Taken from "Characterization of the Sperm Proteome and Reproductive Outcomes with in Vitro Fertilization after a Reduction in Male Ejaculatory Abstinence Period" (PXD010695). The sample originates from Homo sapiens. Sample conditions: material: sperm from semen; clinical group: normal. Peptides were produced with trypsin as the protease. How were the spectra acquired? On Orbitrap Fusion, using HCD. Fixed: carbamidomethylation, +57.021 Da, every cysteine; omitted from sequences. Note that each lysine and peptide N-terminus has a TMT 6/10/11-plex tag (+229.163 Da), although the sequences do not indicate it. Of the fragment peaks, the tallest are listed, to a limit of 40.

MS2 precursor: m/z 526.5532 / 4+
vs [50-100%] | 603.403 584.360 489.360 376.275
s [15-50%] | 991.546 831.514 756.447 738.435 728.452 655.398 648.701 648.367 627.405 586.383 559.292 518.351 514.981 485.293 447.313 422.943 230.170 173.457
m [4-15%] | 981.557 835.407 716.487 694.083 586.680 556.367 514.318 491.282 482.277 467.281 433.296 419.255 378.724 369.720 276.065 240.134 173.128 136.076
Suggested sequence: APSVATVGSICDLNLK
Assignment confidence: 99%
Alternative assignments: none close
Calculated monoisotopic mass: 2102.1811 Da
Precursor neutral mass: 2102.184 Da
Residues whose order the peaks leave open: A1-S3, V7-I10
Fragment annotation:
y1: 376.275
y3: 603.403
y2: 489.360
b4: 584.360
b5: 655.398
b6-H2O: 738.435
b3: 485.293
b6: 756.447
a5: 627.405
tag ion: 230.170
y6: 991.546
y3-NH3: 586.383
a6: 728.452
y5: 831.514
int CD: 276.065
y4: 716.487
b3-H2O: 467.281
b9-H2O: 981.557
a4: 556.367